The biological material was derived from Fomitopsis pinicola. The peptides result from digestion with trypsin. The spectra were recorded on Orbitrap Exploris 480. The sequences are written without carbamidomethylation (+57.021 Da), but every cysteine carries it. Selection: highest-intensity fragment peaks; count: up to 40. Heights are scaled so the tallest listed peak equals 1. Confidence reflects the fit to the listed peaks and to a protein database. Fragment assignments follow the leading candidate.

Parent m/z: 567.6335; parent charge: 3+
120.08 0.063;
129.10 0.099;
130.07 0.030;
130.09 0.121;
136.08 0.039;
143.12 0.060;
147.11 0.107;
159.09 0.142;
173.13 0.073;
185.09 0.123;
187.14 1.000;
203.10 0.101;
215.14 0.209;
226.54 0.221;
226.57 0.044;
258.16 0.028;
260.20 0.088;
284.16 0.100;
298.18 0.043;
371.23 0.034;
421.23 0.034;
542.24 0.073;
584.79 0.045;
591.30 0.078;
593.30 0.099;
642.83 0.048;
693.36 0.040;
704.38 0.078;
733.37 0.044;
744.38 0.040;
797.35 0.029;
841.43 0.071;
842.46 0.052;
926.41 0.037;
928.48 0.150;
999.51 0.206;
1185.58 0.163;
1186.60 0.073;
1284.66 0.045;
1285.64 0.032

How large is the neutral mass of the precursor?
The m/z less the proton mass (1.00728), all multiplied by 3, is 1699.879 Da.

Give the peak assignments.
147.11: y1+ +K
260.20: y2+ +L
591.30: y5+ +SDE
704.38: y6+ +L
841.43: y7+ +H
421.23: y7++
928.48: y8+ +S
999.51: y9+ +A
1185.58: y10+ +W
593.30: y10++
1284.66: y11+ +V
642.83: y11++
693.36: y12++ +T
215.14: b2+ +TL
129.10: y1-H2O+
130.09: y1-NH3+
371.23: y3-H2O+
584.79: y10-NH3++
298.18: b3-H2O+
187.14: a2+
185.09: internal TT-H2O
203.10: internal TT
159.09: imm W

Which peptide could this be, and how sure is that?
TLTTVWASHLSDELK (high)

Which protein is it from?
Large ribosomal subunit protein uL3 (DAEQUDRAFT_706973, A0A165S6Q8, Daedalea quercina), residues 101 to 115; it is shared, with other genes numbering 1.

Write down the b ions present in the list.
b2.